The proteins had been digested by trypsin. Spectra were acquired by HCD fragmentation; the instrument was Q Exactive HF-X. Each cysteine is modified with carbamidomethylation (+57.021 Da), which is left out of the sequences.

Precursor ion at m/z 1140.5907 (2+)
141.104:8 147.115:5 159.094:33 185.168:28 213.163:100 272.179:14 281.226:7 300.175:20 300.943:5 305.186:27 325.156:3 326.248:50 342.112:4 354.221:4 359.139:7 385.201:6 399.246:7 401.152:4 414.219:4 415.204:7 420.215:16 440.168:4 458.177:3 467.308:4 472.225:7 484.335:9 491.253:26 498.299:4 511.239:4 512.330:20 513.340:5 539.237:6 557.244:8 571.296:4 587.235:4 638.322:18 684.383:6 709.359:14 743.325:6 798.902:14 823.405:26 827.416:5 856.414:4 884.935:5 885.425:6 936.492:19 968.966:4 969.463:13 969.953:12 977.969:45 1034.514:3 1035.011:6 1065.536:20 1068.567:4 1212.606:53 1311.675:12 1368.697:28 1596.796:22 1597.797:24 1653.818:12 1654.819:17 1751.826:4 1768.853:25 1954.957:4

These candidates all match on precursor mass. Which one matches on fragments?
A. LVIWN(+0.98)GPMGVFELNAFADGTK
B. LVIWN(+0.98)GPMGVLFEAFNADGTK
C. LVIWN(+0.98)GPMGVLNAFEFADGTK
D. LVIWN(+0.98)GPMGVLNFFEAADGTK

A, LVIWN(+0.98)GPMGVFELNAFADGTK. Matched b and y ions per candidate: 24 for A, 20 for B, 20 for C and 19 for D.

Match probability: 99%
Fragment assignments: 147.115 -> y1; 159.094 -> imm. W; 185.168 -> a2; 213.163 -> b2; 272.179 -> int IW-CO; 300.175 -> int IW; 305.186 -> y3; 326.248 -> b3; 359.139 -> int WN(+0.98)G; 399.246 -> int VIW; 401.152 -> int N(+0.98)GPM; 415.204 -> int IWN(+0.98); 420.215 -> y4; 472.225 -> int IWN(+0.98)G; 484.335 -> a4; 491.253 -> y5; 512.330 -> b4; 638.322 -> y6; 684.383 -> b6; 709.359 -> y7; 798.902 -> y15++; 823.405 -> y8; 827.416 -> y16++; 936.492 -> y9; 968.966 -> y18-H2O++; 969.463 -> y18-NH3++; 977.969 -> y18++; 1034.514 -> y19++; 1035.011 -> y19++ 13C; 1065.536 -> y10; 1068.567 -> b10; 1212.606 -> y11; 1311.675 -> y12; 1368.697 -> y13; 1596.796 -> y15; 1597.797 -> y15 13C; 1653.818 -> y16; 1654.819 -> y16 13C; 1751.826 -> y17-NH3; 1768.853 -> y17